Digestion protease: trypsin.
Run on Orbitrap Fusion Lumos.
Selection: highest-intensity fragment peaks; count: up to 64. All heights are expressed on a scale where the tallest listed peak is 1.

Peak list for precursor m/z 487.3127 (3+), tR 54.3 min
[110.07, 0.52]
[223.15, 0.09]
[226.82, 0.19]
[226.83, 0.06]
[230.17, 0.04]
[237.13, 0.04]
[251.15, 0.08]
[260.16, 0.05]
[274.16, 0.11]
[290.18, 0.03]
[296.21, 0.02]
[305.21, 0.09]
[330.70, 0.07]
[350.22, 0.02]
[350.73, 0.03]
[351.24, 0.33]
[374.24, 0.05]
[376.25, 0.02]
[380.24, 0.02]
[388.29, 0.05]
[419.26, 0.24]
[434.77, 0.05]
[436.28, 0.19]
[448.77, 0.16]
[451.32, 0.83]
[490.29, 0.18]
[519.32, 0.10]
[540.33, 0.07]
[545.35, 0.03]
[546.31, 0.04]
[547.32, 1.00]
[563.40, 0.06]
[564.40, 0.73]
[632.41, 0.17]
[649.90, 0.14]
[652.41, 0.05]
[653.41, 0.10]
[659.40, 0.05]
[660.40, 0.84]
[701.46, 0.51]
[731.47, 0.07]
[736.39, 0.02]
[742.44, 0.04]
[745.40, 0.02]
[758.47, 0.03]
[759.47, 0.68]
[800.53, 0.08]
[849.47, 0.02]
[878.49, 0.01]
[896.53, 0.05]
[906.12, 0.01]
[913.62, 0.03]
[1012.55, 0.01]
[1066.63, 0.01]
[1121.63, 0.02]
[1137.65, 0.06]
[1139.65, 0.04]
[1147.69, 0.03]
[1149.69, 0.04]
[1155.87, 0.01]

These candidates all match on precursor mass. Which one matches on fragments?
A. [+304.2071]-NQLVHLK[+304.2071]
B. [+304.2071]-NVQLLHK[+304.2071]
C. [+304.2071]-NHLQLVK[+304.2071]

A, i.e. [+304.2071]-NQLVHLK[+304.2071].

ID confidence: confident
Fragment annotation:
110.07: immonium H
223.15: int HL-CO
237.13: int VH
251.15: int HL
305.21: cleaved tag
350.22: int LVH
351.24: y3^2+
419.26: b1
448.77: b5^2+
451.32: y1
519.32: a2
547.32: b2
564.40: y2
632.41: a3
660.40: b3
701.46: y3
731.47: a4
742.44: b4-NH3
759.47: b4
800.53: y4
896.53: b5
913.62: y5